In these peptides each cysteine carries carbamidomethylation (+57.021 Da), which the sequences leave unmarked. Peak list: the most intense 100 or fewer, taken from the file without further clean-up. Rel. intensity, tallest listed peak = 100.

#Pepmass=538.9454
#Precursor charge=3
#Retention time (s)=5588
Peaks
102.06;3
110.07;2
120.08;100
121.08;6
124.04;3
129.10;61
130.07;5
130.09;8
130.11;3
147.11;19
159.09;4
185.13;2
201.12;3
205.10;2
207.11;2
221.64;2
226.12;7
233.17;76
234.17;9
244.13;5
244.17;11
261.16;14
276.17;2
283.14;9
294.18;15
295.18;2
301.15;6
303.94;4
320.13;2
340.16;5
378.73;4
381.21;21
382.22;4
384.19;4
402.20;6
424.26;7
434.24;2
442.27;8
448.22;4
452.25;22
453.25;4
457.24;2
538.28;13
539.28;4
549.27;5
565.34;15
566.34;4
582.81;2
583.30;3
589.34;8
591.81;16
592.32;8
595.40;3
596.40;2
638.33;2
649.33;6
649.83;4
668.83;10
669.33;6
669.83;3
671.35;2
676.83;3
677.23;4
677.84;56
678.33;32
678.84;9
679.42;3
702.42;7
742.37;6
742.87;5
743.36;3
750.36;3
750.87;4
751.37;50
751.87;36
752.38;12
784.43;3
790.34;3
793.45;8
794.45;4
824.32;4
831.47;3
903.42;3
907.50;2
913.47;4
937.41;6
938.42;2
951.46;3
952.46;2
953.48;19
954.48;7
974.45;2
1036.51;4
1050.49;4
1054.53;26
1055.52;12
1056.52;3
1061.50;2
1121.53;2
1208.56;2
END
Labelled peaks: 120.08: imm. F | 121.08: imm. F isotope | 129.10: y1-H2O | 130.09: y1-NH3 | 130.11: y1-H2O isotope | 147.11: y1 | 185.13: internal-LA | 205.10: internal-FG | 233.17: a2 | 234.17: a2 isotope | 244.13: internal-DK | 261.16: b2 | 276.17: y2-H2O | 294.18: y2 | 301.15: internal-GDK | 320.13: internal-FGD | 381.21: y3 | 382.22: y3 isotope | 402.20: internal-GDKT | 434.24: y4-H2O | 448.22: internal-FGDK | 452.25: y4 | 453.25: y4 isotope | 565.34: y5 | 566.34: y5 isotope | 582.81: y10-H2O 2+ | 583.30: y10-NH3 2+ | 591.81: y10 2+ | 592.32: y10 2+ isotope | 649.33: y11 2+ | 649.83: y11 2+ isotope | 668.83: y12-H2O 2+ | 669.33: y12-H2O 2+ isotope | 669.83: y12-H2O 2+ 2nd isotope | 677.84: y12 2+ | 742.37: y13-H2O 2+ | 751.37: y13 2+ | 751.87: y13 2+ isotope | 752.38: y13 2+ 2nd isotope | 793.45: y7 | 794.45: y7 isotope | 937.41: b8 | 938.42: b8 isotope | 953.48: y8 | 954.48: y8 isotope | 1036.51: y9-H2O | 1050.49: b9 | 1054.53: y9 | 1055.52: y9 isotope | 1056.52: y9 2nd isotope
Ranked matches:
1) LFGDKTCDLLASFK (99%)
Modified residues: only the fixed ones
Formula: C73H115N17O22S
Mass error: +1.3 ppm
Explained intensity: 76%
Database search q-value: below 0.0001
Stretches of unproven order: none
Apparently also in the isolation window: IGKLEGWELFPTPK, 3+, precursor 538.97. Ions: 244.17: y2 | 442.27: y4 | 589.34: y5 | 702.42: y6 | 831.47: y7 | 913.47: b8

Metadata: The biological source of the sample is Mus musculus. Sample conditions: genotype: wild type; health: healthy. Cleaved with trypsin. Fragmentation by HCD; spectra measured on Q Exactive HF-X.